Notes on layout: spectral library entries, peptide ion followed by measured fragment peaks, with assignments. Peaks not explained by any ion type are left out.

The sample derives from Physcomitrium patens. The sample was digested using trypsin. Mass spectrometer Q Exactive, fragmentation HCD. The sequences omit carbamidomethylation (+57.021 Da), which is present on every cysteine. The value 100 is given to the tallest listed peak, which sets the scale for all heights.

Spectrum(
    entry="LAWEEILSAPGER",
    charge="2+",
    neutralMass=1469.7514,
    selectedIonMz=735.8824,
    ions={159.091: (100, "immonium W"), 729.389: (66, "y7"), 616.305: (50, "y6"), 1100.574: (42, "y10"), 971.516: (39, "y9"), 458.235: (35, "y4"), 842.486: (33, "y8"), 529.276: (19, "y5"), 500.253: (18, "b4"), 316.129: (18, "WE internal"), 371.205: (17, "b3")}
)
Assignment confidence: 0.99

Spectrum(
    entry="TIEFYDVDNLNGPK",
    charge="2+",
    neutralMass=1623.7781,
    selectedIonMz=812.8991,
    ions={187.144: (100, "a2"), 215.139: (43, "b2"), 971.485: (26, "y9"), 136.076: (22, "immonium Y"), 1134.554: (21, "y10"), 344.181: (21, "b3"), 1281.599: (19, "y11"), 757.387: (19, "y7"), 1410.630: (17, "y12"), 120.081: (11, "immonium F"), 642.352: (10, "y6"), 856.463: (9, "y8"), 301.187: (9, "y3"), 249.124: (7, "EF-CO internal"), 277.117: (7, "EF internal"), 279.097: (6, "YD internal"), 243.132: (6, "IE internal"), 954.461: (5, "y9-NH3"), 155.082: (5, "GP internal"), 129.103: (4, "y1-H2O"), 415.232: (4, "y4")}
)
Assignment confidence: 0.99

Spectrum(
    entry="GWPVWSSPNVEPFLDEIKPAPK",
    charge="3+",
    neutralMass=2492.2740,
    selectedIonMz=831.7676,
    ions={1254.716: (100, "y11"), 169.133: (92, "PV-CO internal"), 847.461: (75, "y15^2"), 197.128: (58, "PV internal"), 244.108: (53, "b2"), 627.857: (48, "y11^2"), 244.165: (44, "y2"), 1027.533: (43, "y18^2"), 412.254: (36, "y4"), 216.113: (35, "a2"), 212.103: (34, "PN internal"), 1383.734: (29, "y12"), 159.092: (28, "immonium W"), 341.159: (24, "b3"), 540.348: (23, "y5"), 890.975: (22, "y16^2"), 897.505: (21, "y8"), 470.239: (16, "PVWS internal"), 383.207: (14, "WPV internal"), 683.369: (14, "y12-H2O^2"), 120.082: (13, "immonium F"), 1010.600: (13, "y9"), 311.171: (12, "PNV internal")}
)
Assignment confidence: 0.99